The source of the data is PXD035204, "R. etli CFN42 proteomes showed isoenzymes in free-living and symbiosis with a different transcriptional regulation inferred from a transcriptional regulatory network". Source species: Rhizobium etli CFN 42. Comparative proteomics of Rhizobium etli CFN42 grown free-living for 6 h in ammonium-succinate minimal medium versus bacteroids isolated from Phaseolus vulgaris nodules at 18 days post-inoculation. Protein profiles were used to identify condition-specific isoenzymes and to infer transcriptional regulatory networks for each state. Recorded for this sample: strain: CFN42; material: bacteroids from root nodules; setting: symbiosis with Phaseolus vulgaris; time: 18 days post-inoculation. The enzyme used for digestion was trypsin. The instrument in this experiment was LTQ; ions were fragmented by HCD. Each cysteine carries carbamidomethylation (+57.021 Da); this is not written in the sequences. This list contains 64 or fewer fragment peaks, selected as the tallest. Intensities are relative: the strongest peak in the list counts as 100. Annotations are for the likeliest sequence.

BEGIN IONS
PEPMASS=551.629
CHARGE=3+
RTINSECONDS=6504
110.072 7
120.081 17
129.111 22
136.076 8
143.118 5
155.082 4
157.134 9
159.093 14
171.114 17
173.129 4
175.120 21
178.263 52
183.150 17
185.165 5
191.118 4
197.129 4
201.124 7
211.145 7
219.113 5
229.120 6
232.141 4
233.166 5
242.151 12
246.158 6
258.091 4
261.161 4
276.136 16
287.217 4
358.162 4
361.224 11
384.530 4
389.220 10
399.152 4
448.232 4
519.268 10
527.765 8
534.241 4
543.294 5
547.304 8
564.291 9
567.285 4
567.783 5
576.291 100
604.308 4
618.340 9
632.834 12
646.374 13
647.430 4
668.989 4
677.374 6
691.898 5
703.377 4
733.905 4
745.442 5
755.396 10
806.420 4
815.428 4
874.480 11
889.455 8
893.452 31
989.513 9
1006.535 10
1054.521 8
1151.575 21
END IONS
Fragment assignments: y(1) +R = 175.120 | y(3) +SW = 448.232 | y(4) +A = 519.268 | y(5) +V = 618.340 | y(6) +H = 755.396 | y(10) = 1054.521 | y(10)²⁺ = 527.765 | y(11) +P = 1151.575 | y(11)²⁺ = 576.291 | y(12)²⁺ +L = 632.834 | b(2) +LG = 171.114 | b(3) +A = 242.151 | b(4) +F = 389.220 | y(11)-H2O²⁺ = 567.285 | y(11)-NH3²⁺ = 567.783 | a(2) = 143.118 | a(4) = 361.224 | internal-PG = 155.082 | internal-LP-CO = 183.150 | internal-AF-CO = 191.118 | internal-LP = 211.145 | internal-AF = 219.113 | internal-FL-CO = 233.166 | internal-FL = 261.161 | internal-GAF = 276.136 | internal-PGGGQH = 534.241 | H immonium = 110.072 | F immonium = 120.081 | W immonium = 159.093
Call: LGAFLPGGGQHVASWR
Probability correct: 0.99
Theoretical neutral mass: 1651.8583 Da | Bonds covered: 10 of 15 | Species: Rhizobium etli